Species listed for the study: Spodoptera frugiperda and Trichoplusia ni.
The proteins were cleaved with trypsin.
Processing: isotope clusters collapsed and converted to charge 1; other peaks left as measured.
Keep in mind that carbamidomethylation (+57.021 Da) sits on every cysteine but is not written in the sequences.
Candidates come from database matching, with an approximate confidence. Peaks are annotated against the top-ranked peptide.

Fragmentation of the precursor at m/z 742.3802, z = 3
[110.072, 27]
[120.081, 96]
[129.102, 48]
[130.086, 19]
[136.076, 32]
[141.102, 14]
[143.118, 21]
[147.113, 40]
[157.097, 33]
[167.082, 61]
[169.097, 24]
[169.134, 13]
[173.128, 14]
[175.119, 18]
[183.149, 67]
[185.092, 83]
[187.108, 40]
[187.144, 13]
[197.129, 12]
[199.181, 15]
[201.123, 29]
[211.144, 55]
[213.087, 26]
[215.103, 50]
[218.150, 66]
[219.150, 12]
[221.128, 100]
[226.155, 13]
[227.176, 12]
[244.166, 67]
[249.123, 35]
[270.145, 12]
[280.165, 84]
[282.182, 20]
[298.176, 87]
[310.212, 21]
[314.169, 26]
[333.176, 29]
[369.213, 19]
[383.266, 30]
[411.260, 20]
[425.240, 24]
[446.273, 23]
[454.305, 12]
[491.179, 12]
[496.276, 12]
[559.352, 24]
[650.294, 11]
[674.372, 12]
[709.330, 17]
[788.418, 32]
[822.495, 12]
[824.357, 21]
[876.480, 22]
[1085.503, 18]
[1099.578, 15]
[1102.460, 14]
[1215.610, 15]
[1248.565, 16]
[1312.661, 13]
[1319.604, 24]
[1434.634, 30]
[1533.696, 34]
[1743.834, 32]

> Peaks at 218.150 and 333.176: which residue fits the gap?
The gap equals 115.026 and corresponds to aspartate (D), which has a residue mass of 115.027.

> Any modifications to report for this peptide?
No, nothing to report.

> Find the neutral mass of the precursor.
The value is 2224.119 Da, the product of (m/z − 1.00728) and 3.

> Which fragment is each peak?
y1 = 147.113; y2 = 218.150; y3 = 333.176; y6 = 674.372; y9 = 1085.503; y10 = 1248.565; y11 = 1319.604; y12 = 1434.634; y13 = 1533.696; y15 = 1743.834; b2 = 185.092; b3 = 298.176; b4 = 411.260; y1-H2O = 129.102; y1-NH3 = 130.086; y2-NH3 = 201.123; b2-H2O = 167.082; b3-H2O = 280.165; a2 = 157.097; a4 = 383.266; int AP-CO = 141.102; int AP = 169.097; int PI-CO = 183.149; int VD-CO = 187.108; int LI-CO = 199.181; int PI = 211.144; int VD = 215.103; int LI = 227.176; int IAP = 282.182; int PIV = 310.212; int PIVD = 425.240; int PIVDA = 496.276; imm H = 110.072; imm Y = 136.076

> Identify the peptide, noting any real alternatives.
PSLIAPIVDAYCNHDIIDAK (secure, 99%)

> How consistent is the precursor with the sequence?
Since the calculated m/z is 742.3805, the error works out to -0.5 ppm.